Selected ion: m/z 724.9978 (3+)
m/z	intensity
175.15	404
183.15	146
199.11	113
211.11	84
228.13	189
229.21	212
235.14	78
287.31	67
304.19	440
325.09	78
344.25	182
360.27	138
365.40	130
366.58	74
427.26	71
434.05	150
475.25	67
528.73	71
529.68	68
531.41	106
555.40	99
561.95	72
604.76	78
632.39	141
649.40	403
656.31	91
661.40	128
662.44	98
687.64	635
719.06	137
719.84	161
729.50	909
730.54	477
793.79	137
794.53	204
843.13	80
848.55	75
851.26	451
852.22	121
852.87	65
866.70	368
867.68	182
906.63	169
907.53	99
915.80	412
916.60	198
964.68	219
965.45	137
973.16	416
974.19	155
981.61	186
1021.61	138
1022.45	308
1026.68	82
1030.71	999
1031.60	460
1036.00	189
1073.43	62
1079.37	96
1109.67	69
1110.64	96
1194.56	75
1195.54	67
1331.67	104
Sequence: INN(deam)EDN(deam)SQFKDHPTLNER (0.35) / INN(deam)EDNSQ(deam)FKDHPTLNER (0.20) / IN(deam)NEDN(deam)SQFKDHPTLNER (0.15) / IN(deam)NEDNSQ(deam)FKDHPTLNER (0.10)
The site of the modification is ambiguous.
Precursor neutral mass: 2171.972 Da
Peak labels (best match):
175.15 → y1
304.19 → y2
531.41 → y4
632.39 → y5
729.50 → y6
365.40 → y6^2
866.70 → y7
434.05 → y7^2
981.61 → y8
1109.67 → y9
555.40 → y9^2
793.79 → y13^2
851.26 → y14^2
915.80 → y15^2
973.16 → y16^2
649.40 → y16^3
1030.71 → y17^2
687.64 → y17^3
228.13 → b2
287.31 → y2-NH3
848.55 → y7-H2O
1021.61 → y17-H2O^2
211.11 → b2-NH3
325.09 → b3-H2O
964.68 → y16-H2O^2 or y8-NH3
719.06 → prec-H2O^3
730.54 → y6 M+1
867.68 → y7 M+1

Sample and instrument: Sample species: Homo sapiens. The proteins underwent trypsin digestion. Instrument = Orbitrap Fusion Lumos. Expect fragment mass errors of up to 0.5 m/z.